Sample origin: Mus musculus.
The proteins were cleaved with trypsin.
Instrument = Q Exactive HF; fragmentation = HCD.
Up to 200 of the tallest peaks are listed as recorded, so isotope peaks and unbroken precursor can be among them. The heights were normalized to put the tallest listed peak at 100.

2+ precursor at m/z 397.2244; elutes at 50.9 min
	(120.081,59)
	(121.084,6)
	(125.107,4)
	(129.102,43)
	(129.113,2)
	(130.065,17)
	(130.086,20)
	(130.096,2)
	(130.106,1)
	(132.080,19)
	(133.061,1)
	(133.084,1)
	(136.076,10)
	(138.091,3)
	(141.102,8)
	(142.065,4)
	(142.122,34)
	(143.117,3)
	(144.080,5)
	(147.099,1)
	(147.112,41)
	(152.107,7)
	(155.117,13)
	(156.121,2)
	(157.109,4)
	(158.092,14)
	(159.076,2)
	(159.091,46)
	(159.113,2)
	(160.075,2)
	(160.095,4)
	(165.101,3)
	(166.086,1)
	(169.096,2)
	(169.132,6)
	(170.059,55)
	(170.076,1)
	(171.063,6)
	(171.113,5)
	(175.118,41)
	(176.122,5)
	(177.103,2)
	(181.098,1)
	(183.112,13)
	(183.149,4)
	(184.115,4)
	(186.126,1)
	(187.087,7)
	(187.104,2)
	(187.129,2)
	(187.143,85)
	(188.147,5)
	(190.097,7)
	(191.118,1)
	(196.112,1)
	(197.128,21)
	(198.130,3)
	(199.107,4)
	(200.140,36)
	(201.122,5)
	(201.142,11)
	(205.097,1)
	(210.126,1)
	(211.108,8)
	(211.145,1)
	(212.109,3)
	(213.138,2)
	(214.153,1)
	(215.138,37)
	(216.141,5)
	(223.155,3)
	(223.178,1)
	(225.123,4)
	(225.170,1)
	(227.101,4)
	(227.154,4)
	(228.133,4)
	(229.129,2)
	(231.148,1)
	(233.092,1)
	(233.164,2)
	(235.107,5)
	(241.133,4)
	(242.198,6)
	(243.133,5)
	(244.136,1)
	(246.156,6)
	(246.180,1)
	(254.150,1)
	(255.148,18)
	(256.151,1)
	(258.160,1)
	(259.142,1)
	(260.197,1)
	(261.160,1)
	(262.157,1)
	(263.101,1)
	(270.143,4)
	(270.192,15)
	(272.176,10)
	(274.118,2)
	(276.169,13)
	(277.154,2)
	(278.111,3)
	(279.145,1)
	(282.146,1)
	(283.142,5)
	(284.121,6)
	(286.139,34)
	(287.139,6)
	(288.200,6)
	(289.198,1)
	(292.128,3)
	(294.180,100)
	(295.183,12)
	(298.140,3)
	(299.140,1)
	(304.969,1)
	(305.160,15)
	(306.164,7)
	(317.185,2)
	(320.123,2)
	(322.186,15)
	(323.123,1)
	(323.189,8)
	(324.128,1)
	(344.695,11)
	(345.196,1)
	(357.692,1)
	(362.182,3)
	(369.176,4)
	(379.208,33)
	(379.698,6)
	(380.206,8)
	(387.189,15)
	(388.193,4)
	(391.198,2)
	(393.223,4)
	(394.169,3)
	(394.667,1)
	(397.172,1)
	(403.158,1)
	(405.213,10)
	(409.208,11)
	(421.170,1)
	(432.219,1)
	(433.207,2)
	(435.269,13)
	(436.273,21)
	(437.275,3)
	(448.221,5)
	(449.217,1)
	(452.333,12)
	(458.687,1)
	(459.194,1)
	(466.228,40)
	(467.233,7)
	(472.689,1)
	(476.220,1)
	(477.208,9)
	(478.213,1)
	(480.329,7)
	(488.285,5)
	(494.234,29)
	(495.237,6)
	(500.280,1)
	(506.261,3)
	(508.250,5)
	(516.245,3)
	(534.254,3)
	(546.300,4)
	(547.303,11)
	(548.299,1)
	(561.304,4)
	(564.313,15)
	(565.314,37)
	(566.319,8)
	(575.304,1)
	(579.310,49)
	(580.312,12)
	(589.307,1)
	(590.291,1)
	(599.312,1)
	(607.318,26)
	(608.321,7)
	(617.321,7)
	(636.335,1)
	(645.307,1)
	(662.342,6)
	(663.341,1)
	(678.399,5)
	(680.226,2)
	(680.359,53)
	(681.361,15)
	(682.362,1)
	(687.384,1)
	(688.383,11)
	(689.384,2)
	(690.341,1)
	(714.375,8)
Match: ITLGDFK, 99%
Modifications: none
Formula: C37H60N8O11
Matched intensity: 41%
Cleavages seen: 6 of 6
Residues whose order the peaks leave open: none
Fragment ions: 120.081 is F immonium, 121.084 is F immonium 13C, 129.102 is y_1-H2O+, 130.086 is y_1-NH3+, 147.112 is y_1+, 187.143 is a_2+, 188.147 is a_2+ 13C, 197.128 is b_2-H2O+, 198.130 is b_2-H2O+ 13C, 215.138 is b_2+, 216.141 is b_2+ 13C, 276.169 is y_2-H2O+, 277.154 is y_2-NH3+, 286.139 is internal-LGD, 287.139 is internal-LGD 13C, 294.180 is y_2+, 295.183 is y_2+ 13C, 320.123 is internal-GDF, 387.189 is internal-TLGD, 388.193 is internal-TLGD 13C, 391.198 is y_3-H2O+, 409.208 is y_3+, 433.207 is internal-LGDF, 448.221 is y_4-H2O+, 466.228 is y_4+, 467.233 is y_4+ 13C, 561.304 is y_5-H2O+, 579.310 is y_5+, 580.312 is y_5+ 13C, 662.342 is y_6-H2O+, 663.341 is y_6-H2O+ 13C, 680.359 is y_6+, 681.361 is y_6+ 13C, 682.362 is y_6+ 13C2